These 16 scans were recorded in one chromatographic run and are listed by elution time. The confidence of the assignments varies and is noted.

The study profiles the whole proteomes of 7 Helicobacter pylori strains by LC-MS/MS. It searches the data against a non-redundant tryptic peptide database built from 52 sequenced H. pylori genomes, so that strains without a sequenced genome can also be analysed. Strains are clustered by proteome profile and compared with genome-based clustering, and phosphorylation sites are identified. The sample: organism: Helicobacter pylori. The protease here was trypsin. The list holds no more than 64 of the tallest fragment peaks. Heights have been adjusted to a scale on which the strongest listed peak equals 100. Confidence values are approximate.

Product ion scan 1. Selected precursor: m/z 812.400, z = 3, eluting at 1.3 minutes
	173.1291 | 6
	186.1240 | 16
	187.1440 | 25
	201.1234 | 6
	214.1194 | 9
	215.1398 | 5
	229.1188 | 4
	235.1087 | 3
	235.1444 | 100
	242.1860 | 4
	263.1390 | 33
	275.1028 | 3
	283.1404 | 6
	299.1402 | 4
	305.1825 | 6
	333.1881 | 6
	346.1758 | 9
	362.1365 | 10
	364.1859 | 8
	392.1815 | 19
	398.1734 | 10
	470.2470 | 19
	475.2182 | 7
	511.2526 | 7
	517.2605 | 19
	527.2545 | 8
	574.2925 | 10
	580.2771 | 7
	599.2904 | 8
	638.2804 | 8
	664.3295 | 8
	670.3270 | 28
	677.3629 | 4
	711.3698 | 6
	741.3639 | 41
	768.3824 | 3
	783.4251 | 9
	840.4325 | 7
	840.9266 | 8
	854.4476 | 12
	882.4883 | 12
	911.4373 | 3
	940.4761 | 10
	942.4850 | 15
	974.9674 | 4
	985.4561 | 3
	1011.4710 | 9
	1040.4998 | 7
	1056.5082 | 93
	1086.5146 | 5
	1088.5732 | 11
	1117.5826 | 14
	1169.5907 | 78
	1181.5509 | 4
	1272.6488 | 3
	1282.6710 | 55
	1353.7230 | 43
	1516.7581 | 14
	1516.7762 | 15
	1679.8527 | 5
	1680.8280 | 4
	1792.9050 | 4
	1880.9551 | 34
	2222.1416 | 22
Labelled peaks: [(333.1881, "y3"), (470.2470, "y4"), (599.2904, "y5"), (670.3270, "y6"), (741.3639, "y7"), (854.4476, "y8"), (1056.5082, "y10"), (1169.5907, "y11"), (1282.6710, "y12"), (1353.7230, "y13"), (677.3629, "y13^2"), (1516.7762, "y14"), (1679.8527, "y15"), (940.4761, "y17^2"), (263.1390, "b2"), (392.1815, "b3"), (235.1444, "a2"), (364.1859, "a3"), (173.1291, "internal SL-CO"), (201.1234, "internal SL"), (229.1188, "internal VE"), (235.1087, "internal YA"), (398.1734, "internal YYA"), (511.2526, "internal LYYA")]
Peptide call: YVEYSLYYALIDSLAAEHSAR via the M+1 peak
Est. probability: 90%
Bond coverage: 15 of 20
Another precursor seems to contribute: TLLKPDDVM(ox)DGVASMIHEVGIEAM(ox)FPDGTK (4+), giving b2 215.1398, y3 305.1825, y5 517.2605, y6 664.3295, b7 783.4251, b8 882.4883, y11 1181.5509

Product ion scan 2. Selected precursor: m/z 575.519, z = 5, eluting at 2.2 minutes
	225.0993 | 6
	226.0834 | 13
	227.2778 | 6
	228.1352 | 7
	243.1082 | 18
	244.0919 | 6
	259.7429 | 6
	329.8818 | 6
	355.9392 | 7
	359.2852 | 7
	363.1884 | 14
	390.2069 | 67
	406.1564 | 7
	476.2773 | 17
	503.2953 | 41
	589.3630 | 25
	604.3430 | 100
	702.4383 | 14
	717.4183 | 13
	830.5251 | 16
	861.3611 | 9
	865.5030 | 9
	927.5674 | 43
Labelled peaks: [(390.2069, "y3"), (503.2953, "y4"), (604.3430, "y5"), (717.4183, "y6"), (830.5251, "y7"), (927.5674, "y8"), (476.2773, "y12^3"), (243.1082, "b2"), (225.0993, "b2-H2O"), (226.0834, "b2-NH3"), (228.1352, "internal NL")]
Peptide call: NQIDNLEHVLLASFSHKPIITLSQR
Est. probability: 90%
Bond coverage: 8 of 24

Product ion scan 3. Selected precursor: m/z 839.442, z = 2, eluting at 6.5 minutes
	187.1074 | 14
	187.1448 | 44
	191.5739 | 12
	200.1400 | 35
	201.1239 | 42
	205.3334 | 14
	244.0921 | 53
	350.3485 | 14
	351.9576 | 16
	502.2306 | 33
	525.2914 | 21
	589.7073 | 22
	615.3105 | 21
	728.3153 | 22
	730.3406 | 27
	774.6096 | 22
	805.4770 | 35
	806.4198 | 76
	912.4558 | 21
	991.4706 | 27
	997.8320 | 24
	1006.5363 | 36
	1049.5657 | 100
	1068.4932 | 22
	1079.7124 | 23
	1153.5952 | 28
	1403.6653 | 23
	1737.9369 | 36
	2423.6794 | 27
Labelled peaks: [(502.2306, "b4"), (615.3105, "b5"), (730.3406, "b6"), (1403.6653, "b12")]
Peptide call: LEQMIDELKDSTKK
Est. probability: 90%
Bond coverage: 4 of 13

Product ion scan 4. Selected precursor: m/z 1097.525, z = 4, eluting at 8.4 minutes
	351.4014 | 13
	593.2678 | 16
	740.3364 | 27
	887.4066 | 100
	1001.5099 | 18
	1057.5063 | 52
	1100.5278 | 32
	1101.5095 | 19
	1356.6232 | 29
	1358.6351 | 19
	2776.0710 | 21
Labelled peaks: [(593.2678, "y5"), (740.3364, "y6"), (887.4066, "y7"), (1100.5278, "y9"), (1356.6232, "y12"), (1001.5099, "b10")]
Peptide call: VLSTIGSQTNYGTNTNFPNM(ox)QQQLTYLNAANVFFNAM(ox)NK
Est. probability: 60%

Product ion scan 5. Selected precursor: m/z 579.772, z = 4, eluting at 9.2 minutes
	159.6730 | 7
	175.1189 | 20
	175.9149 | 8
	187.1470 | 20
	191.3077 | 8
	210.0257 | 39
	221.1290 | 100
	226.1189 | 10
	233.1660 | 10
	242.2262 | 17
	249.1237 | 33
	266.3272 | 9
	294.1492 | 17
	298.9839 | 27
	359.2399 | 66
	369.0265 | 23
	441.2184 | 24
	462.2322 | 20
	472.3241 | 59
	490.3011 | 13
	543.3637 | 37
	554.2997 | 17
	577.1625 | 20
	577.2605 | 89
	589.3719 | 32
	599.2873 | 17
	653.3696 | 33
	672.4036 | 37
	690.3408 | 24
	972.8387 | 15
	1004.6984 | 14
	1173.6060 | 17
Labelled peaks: [(175.1189, "y1"), (462.2322, "y4"), (577.2605, "y5"), (690.3408, "y6"), (226.1189, "b2"), (554.2997, "b5")]
Peptide call: PQIQSSHSNHFDFTIDTADR
Est. probability: 90%
Bond coverage: 6 of 19

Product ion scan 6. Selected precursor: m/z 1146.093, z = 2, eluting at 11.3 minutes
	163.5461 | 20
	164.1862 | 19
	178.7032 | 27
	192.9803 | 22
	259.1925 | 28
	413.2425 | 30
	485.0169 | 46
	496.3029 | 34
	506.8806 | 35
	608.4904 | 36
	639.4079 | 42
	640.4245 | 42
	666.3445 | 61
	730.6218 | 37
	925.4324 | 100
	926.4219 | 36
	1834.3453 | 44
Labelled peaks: [(925.4324, "y8"), (639.4079, "b6")]
Peptide call: EVILALLEATQNAPFMATC(cam)AK
Est. probability: 60%

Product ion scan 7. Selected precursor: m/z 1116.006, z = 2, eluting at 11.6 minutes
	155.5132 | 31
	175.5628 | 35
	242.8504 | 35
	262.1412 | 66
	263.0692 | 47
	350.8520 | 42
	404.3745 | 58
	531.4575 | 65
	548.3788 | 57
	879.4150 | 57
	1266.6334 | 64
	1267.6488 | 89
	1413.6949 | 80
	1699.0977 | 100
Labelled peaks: [(262.1412, "y2"), (1266.6334, "y11"), (1413.6949, "y12")]
Peptide call: ADM(ox)YTYGFGTDMLFNIIDK
Est. probability: 60%

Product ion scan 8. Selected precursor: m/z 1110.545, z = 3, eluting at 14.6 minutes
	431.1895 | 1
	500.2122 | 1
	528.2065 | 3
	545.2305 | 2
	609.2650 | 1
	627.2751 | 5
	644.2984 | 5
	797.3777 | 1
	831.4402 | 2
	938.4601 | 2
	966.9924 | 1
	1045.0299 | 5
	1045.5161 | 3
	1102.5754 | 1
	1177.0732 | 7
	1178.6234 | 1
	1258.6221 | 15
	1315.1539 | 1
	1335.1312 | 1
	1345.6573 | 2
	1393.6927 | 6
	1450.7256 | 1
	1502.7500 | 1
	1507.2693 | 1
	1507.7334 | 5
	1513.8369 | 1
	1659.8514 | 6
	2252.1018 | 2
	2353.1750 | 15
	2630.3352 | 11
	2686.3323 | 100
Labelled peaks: [(1659.8514, "y13"), (938.4601, "y15^2"), (966.9924, "y16^2"), (1045.0299, "y18^2"), (2252.1018, "y19"), (2353.1750, "y20"), (1177.0732, "y20^2"), (1258.6221, "y21^2"), (1315.1539, "y22^2"), (2686.3323, "y23"), (1507.2693, "y26^2"), (431.1895, "b4"), (545.2305, "b5"), (644.2984, "b6"), (1335.1312, "y23-NH3^2"), (528.2065, "b5-NH3"), (627.2751, "b6-NH3"), (797.3777, "b8-NH3")]
Peptide call: STQNNVGLYTYGVGTDVLYNIFSRSYQNR
Est. probability: 90%
Bond coverage: 12 of 28

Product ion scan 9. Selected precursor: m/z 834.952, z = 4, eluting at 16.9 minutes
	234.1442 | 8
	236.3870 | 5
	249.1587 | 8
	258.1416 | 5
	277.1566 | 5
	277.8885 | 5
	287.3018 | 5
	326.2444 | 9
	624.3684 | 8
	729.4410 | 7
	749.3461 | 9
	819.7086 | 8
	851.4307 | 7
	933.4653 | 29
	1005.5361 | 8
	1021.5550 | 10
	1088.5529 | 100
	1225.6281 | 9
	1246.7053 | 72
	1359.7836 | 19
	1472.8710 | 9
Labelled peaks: [(1088.5529, "y9"), (1225.6281, "y10"), (851.4307, "y14^2"), (326.2444, "b3"), (1246.7053, "b11"), (1359.7836, "b12"), (1472.8710, "b13"), (249.1587, "internal IY-CO"), (277.1566, "internal IY")]
Peptide call: LIVLNHQSLLDIIYLEAYHPSNIC(cam)WIAK
Est. probability: 90%
Bond coverage: 7 of 27

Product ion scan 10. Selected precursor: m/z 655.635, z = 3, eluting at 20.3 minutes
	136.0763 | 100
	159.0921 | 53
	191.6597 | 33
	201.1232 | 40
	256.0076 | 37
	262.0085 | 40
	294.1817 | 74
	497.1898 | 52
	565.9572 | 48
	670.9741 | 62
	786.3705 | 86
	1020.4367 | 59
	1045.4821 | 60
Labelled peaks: [(294.1817, "y2"), (786.3705, "y6"), (1045.4821, "y8"), (159.0921, "immonium W")]
Peptide call: MGLFEGVWVC(cam)SFEEFK
Est. probability: 60%

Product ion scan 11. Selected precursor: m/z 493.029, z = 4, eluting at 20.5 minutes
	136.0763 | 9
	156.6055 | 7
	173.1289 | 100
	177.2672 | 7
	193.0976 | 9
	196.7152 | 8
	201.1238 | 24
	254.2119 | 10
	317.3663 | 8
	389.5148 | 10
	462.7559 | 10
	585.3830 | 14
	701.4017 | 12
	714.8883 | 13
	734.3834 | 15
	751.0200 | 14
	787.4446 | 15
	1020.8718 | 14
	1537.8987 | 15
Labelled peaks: [(787.4446, "y7"), (462.7559, "y8^2"), (201.1238, "b2"), (173.1289, "a2"), (136.0763, "immonium Y")]
Peptide call: SLLDLAVGYIHSGVFLHK
Est. probability: 60%

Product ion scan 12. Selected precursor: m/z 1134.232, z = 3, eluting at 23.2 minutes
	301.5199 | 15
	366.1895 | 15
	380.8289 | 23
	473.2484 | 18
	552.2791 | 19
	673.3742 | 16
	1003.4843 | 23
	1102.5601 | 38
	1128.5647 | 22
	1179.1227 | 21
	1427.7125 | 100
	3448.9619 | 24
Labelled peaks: [(673.3742, "y5"), (1427.7125, "y11"), (1003.4843, "b9"), (1128.5647, "parent-NH3^3")]
Peptide call: KQGVLNM(ox)DTPLTTAETASVFSEMLFFEHLK
Est. probability: 60%

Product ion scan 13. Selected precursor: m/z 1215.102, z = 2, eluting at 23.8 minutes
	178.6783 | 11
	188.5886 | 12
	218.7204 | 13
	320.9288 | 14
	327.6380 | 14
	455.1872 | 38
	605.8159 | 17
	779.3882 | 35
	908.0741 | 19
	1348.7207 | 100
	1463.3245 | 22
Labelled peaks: [(779.3882, "y6"), (1348.7207, "y11"), (455.1872, "internal PNNE")]
Peptide call: NAPNNEDLNVTLQNIFNEIEK
Est. probability: 60%

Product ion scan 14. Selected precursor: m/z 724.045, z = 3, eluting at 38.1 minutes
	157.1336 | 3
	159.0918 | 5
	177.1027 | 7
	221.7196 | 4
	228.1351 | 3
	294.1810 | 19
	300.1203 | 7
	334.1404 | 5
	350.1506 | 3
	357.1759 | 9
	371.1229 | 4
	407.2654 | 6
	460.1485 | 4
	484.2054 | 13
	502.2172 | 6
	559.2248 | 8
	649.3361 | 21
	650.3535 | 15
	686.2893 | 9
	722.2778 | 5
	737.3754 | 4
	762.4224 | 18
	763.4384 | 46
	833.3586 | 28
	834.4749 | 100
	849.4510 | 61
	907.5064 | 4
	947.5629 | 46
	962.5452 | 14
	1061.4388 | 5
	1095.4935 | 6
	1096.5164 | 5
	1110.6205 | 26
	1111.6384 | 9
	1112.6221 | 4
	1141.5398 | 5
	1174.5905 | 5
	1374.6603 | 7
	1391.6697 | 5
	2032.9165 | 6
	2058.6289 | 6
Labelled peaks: [(649.3361, "y5"), (762.4224, "y6"), (849.4510, "y7"), (962.5452, "y8"), (334.1404, "b3"), (1095.4935, "b10"), (722.2778, "b7-H2O"), (177.1027, "a2")]
Peptide call: GFEAM(ox)STLIELLSLC(cam)QTLK
Est. probability: 90%
Bond coverage: 6 of 18
Another precursor seems to contribute: IDDGTPSDC(cam)VYLAINELFK (3+), giving y2 294.1810, y3 407.2654, b5 502.2172, y5 650.3535, y6 763.4384, y7 834.4749, y8 947.5629, y9 1110.6205

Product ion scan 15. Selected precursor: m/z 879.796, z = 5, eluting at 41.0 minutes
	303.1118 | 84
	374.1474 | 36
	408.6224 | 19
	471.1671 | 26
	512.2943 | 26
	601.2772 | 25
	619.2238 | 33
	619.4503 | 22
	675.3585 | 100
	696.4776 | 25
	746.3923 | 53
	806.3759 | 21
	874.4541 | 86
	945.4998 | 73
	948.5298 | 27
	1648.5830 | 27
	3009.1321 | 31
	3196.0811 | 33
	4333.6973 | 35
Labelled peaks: [(512.2943, "y4"), (675.3585, "y5"), (746.3923, "y6"), (874.4541, "y7"), (945.4998, "y8"), (303.1118, "b3"), (374.1474, "b4"), (619.2238, "b6"), (471.1671, "b5-NH3")]
Peptide call: MGNANMIDSMIHDGLWDAFNDYHMGITADNVAQAYHISR
Est. probability: 60%

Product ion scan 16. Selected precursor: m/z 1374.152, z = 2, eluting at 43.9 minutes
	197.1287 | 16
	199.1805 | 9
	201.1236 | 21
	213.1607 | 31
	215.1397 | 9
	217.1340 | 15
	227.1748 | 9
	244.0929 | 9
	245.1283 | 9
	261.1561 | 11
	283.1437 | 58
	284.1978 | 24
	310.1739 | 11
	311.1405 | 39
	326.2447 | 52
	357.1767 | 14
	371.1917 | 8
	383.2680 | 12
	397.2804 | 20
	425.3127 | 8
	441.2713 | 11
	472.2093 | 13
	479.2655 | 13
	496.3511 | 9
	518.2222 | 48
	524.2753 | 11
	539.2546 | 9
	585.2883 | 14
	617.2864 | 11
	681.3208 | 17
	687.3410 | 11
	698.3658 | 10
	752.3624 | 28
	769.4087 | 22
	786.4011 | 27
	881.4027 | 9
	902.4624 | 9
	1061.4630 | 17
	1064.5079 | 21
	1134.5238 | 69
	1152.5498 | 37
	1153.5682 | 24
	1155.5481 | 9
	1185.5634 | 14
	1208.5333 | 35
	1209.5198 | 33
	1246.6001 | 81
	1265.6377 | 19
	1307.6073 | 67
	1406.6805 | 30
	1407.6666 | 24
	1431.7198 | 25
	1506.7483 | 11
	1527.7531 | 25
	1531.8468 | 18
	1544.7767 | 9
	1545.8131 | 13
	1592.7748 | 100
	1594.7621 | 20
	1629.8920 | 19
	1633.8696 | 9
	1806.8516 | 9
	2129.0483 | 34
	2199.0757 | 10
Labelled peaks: [(310.1739, "y2"), (524.2753, "y4"), (687.3410, "y5"), (786.4011, "y6"), (1061.4630, "y8"), (1208.5333, "y9"), (1307.6073, "y10"), (1406.6805, "y11"), (1592.7748, "y13"), (1806.8516, "y15"), (311.1405, "b2"), (539.2546, "b4"), (1155.5481, "b10"), (283.1437, "a2")]
Peptide call: YFIDPFSADVSVVVFC(cam)DVYDVYK
Est. probability: 99%
Bond coverage: 12 of 22